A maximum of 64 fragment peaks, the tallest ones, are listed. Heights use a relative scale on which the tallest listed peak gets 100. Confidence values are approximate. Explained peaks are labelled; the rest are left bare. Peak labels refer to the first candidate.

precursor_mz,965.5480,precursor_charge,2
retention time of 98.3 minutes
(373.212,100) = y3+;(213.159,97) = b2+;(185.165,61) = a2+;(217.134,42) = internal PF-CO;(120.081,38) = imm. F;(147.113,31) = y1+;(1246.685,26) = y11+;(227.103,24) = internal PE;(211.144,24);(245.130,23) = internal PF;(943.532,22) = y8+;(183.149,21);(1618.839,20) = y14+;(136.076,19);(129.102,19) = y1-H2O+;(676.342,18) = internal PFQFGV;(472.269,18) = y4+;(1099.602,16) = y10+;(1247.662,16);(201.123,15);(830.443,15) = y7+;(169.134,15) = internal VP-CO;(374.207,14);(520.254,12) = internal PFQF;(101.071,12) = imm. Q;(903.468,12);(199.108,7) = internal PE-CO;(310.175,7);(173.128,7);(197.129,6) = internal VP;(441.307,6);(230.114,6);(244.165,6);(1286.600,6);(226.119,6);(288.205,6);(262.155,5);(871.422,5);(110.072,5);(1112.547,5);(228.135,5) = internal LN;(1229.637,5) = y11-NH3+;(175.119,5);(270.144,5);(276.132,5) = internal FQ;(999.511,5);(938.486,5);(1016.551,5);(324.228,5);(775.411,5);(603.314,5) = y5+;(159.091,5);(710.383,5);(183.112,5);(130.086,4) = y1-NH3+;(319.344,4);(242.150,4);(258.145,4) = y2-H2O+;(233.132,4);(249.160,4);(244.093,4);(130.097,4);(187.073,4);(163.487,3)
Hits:
  VLVPFQFGVLNLMVPEK (0.99)
Modifications: none | Formula: C93H148N20O22S | Monoisotopic mass: 1929.0798 Da | Precursor mass error: +0.9 ppm | Intensity explained: 71% | Source protein: E3 ubiquitin-protein ligase UBR1 (Ubr1, Q9VX91) | Observed mass: 1929.081 Da

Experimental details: Sample: Drosophila melanogaster. The digesting enzyme was trypsin. The spectra come from Q Exactive, and fragmentation was by HCD.